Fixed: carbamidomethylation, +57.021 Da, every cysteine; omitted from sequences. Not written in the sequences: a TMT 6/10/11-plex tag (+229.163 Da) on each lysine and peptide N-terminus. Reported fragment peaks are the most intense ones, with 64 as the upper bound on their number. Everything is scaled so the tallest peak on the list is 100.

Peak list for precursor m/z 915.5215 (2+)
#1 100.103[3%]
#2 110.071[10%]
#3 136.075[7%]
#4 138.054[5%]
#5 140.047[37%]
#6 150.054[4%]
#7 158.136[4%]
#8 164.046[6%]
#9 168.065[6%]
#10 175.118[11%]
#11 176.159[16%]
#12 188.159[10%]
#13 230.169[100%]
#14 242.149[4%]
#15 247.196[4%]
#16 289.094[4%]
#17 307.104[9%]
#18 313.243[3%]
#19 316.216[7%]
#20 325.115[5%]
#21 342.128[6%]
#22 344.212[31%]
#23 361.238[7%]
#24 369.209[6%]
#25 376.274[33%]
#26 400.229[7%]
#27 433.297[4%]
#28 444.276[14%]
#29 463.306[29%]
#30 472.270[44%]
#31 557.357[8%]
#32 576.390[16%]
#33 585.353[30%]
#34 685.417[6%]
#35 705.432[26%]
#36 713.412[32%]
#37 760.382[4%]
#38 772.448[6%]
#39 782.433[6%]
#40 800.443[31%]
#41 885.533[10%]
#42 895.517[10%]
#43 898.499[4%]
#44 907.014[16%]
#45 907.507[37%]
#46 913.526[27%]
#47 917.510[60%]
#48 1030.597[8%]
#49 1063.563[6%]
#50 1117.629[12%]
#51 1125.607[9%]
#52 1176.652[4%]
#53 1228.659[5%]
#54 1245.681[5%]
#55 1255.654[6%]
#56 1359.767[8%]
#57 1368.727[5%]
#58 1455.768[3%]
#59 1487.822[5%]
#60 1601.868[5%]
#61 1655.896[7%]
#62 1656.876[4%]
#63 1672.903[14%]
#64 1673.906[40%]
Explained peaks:
376.27,y1 +K
463.31,y2 +S
576.39,y3 +L
705.43,y4 +E
917.51,y6 +PD
1030.60,y7 +L
1117.63,y8 +S
1245.68,y9 +Q
344.21,b1 +N
472.27,b2 +Q
585.35,b3 +L
713.41,b4 +Q
800.44,b5 +S
913.53,b6 +L
1125.61,b8 +PD
1228.66,y9-NH3
782.43,b5-H2O
895.52,b6-H2O
316.22,a1
444.28,a2
557.36,a3
685.42,a4
772.45,a5
885.53,a6
907.01,parent-NH3++
242.15,QL internal
342.13,PDE internal
230.17,cleaved tag
Best match: NQLQSLPDELSK (confidence 99%)
Chemical formula: C74[13C]8H138N18[15N]2O26
Monoisotopic mass: 1829.0300 Da
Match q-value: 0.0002
Neutral mass: 1829.028 Da

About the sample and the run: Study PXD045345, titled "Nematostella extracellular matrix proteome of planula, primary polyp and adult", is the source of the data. Species: Nematostella vectensis. Sample details: material: decellularized mesoglea (extracellular matrix). Proteins were proteolysed with trypsin. The spectra were recorded on Q Exactive.